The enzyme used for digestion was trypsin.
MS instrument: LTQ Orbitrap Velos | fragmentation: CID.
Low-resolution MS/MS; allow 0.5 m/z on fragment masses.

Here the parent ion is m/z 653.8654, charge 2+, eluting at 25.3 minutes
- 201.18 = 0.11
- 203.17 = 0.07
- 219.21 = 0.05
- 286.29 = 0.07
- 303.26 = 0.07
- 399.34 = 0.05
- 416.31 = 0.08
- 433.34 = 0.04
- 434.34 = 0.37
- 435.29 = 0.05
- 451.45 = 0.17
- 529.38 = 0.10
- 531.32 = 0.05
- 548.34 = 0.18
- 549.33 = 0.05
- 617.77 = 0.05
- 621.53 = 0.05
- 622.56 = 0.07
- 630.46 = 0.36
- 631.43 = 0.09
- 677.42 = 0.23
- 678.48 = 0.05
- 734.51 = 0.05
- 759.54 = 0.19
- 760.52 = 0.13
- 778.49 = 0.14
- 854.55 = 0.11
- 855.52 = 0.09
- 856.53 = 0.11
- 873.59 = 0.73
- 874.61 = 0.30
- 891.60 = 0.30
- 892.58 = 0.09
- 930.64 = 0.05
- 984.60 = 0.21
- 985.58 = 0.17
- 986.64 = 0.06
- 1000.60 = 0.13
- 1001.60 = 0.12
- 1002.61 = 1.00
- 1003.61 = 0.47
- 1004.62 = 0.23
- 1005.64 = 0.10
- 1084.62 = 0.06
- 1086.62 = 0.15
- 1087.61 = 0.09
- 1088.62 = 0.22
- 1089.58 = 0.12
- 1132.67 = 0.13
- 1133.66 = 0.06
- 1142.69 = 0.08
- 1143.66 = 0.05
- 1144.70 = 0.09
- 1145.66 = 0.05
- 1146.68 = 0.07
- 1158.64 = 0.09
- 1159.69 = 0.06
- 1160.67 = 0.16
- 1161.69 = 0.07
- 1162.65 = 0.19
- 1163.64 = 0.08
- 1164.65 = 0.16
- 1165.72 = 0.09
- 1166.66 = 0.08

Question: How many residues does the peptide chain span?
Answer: Number of residues: 8.

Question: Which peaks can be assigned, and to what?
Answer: y2-NH3+ 286.29, y2+ 303.26, y3-NH3+ 399.34, y3+ 416.31, b1+ 434.34, b1+ iso1 435.29, y4+ 529.38, b2-NH3+ 531.32, b2+ 548.34, b2+ iso1 549.33, y5+ 630.46, y5+ iso1 631.43, b3+ 677.42, b3+ iso1 678.48, y6+ 759.54, b4+ 778.49, y7-NH3+ 856.53, y7+ 873.59, y7+ iso1 874.61, b5+ 891.60, b5+ iso1 892.58, b7+ 1132.67, b7+ iso1 1133.66

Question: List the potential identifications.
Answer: {"(+304.21)-ENETLIQR": "99%"}

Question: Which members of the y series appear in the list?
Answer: y2, y3, y4, y5, y6 and y7.

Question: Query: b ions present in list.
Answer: b1, b2, b3, b4, b5 and b7.

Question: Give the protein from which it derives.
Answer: Parafibromin (Cdc73, Q4V8C8, Rattus norvegicus), residues 400 to 407.

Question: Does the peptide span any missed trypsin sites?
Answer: Zero.